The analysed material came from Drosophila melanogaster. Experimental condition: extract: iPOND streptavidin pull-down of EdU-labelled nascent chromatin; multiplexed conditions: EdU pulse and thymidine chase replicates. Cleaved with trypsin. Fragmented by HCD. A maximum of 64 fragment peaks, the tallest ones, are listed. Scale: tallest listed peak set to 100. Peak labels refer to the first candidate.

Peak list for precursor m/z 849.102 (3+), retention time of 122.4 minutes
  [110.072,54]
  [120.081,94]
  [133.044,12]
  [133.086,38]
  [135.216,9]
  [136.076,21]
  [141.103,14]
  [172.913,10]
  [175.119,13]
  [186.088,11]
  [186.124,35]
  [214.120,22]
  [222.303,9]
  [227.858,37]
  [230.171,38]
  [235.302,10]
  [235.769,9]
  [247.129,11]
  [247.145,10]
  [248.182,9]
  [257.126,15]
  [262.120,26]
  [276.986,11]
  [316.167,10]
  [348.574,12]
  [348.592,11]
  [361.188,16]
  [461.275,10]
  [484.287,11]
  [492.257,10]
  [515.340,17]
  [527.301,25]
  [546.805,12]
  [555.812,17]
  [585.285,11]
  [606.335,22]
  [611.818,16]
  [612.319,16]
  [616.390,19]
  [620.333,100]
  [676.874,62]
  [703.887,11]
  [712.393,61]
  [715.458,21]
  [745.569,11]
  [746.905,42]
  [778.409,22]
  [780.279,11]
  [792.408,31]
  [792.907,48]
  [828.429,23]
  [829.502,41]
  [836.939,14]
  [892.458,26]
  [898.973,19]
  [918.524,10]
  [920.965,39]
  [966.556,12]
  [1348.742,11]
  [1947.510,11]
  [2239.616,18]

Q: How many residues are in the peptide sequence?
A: Residue count: 22.

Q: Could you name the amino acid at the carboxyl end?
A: E = glutamate.

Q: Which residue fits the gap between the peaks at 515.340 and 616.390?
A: A residue mass of 101.048, that of threonine (T), matches the observed gap of 101.050.

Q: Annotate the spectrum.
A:
immonium H 110.072
immonium F 120.081
immonium C(cam) 133.044
int(QG) 186.088
int(VN-CO) 186.124
int(VN) 214.120
whole tag 230.171
y2 247.129
int(VF) 247.145
int(AQG) 257.126
int(FN) 262.120
int(VFN) 361.188
b3 515.340
b8²⁺ 527.301
b9-H2O²⁺ 546.805
b9²⁺ 555.812
b10-NH3²⁺ 611.818
b10-NH3²⁺ 13C 612.319
b4 616.390
b10²⁺ 620.333
b11²⁺ 676.874
b12²⁺ 712.393
b5 715.458
b13²⁺ 792.408
b13²⁺ 13C 792.907
b6 829.502
b7 966.556

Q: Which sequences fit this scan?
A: [+229.1629]-ATITVNHSGELAC[+57.0215]AQGVVFNVE [99%]